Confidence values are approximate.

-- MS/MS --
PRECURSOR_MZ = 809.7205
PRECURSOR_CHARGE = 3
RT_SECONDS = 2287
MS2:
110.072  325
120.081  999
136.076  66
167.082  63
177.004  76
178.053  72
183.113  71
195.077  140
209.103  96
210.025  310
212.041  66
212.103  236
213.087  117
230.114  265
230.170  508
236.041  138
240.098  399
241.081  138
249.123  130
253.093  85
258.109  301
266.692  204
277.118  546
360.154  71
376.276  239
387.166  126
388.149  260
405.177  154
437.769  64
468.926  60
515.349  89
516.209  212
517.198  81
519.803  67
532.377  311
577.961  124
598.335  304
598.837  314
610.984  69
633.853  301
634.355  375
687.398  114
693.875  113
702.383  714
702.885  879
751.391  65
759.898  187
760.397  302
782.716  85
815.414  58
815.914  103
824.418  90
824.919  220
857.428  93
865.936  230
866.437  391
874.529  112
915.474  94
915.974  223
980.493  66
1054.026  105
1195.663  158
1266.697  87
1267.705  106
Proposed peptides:
#1 QEFEVM(ox)EDHAGTYGLGDRK(tmt) [0.99]
Calculated monoisotopic mass: 2426.1375 Da
Mass error: +0.9 ppm
Cleavages seen: 10 of 18
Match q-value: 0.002
Source protein: Microtubule-associated protein tau (MAPT, P10636)
Neutral mass: 2426.140 Da
Ion assignments: H immonium at 110.072, F immonium at 120.081, Y immonium at 136.076, HA internal at 209.103, a2 at 230.114, intact tag at 230.170, b2-H2O at 240.098, b2-NH3 at 241.081, EF-CO internal at 249.123, DH internal at 253.093, b2 at 258.109, y2++ at 266.692, EF internal at 277.118, y1 at 376.276, b3-H2O at 387.166, b3-NH3 at 388.149, b3 at 405.177, y6++ at 437.769, y2-NH3 at 515.349, b4-H2O at 516.209, b4-NH3 at 517.198, y2 at 532.377, y9++ at 598.335, y9++ isotope at 598.837, y10++ at 633.853, y10++ isotope at 634.355, y4-NH3 at 687.398, y11-NH3++ at 693.875, y11++ at 702.383, y11++ isotope at 702.885, y12-NH3++ at 751.391, y12++ at 759.898, y12++ isotope at 760.397, y13-H2O++ at 815.414, y13-H2O++ isotope at 815.914, y13++ at 824.418, y6 at 874.529, y9 at 1195.663, y10 at 1266.697, y10 isotope at 1267.705

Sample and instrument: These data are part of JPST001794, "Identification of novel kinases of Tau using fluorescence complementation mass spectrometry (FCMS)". This sample is of Homo sapiens origin. Sample details: treatment: in vitro phosphorylation by ZAP70. Digestion was done with trypsin.